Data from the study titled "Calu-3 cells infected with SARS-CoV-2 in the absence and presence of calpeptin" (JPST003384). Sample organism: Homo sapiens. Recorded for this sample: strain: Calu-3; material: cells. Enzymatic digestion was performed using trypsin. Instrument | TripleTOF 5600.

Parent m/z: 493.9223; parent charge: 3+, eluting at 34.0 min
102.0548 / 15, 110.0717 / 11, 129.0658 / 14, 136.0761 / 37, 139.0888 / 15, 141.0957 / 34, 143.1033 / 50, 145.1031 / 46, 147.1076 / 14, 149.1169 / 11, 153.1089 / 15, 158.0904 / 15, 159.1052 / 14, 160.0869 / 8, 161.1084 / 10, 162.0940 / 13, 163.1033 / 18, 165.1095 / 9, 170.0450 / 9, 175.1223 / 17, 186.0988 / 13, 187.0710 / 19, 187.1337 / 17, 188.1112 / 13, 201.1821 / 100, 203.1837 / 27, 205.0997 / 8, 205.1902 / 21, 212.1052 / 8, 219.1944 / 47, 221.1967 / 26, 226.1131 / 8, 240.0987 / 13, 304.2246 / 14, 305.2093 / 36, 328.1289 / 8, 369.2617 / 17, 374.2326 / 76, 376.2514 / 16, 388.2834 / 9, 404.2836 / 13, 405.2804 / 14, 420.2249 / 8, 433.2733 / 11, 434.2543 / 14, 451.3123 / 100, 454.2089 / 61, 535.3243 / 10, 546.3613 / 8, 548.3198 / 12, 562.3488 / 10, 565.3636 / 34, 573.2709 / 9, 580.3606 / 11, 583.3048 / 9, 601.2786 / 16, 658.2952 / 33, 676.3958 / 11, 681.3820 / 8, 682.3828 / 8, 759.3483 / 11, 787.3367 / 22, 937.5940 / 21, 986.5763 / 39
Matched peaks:
102.0548,E immonium
305.2093,cleaved tag
451.3123,y(1)
454.2089,b(1)
565.3636,y(2)
601.2786,b(2)
658.2952,b(3)
676.3958,y(3)-NH3
759.3483,a(4)
787.3367,b(4)
Ranking:
1. (itraq8)-C(mmts)FGEQNK(itraq8) 0.98
PTMs: an iTRAQ 8-plex tag on the N-terminus, methylthio (MMTS) blocking on C1 and an iTRAQ 8-plex tag on K7
Elemental formula: C49[13C]14H102N16[15N]2O18S2
Calculated mass: 1478.7471 Da
Intensity explained: 25%
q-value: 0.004
Organism: Homo sapiens
Observed mass: 1478.745 Da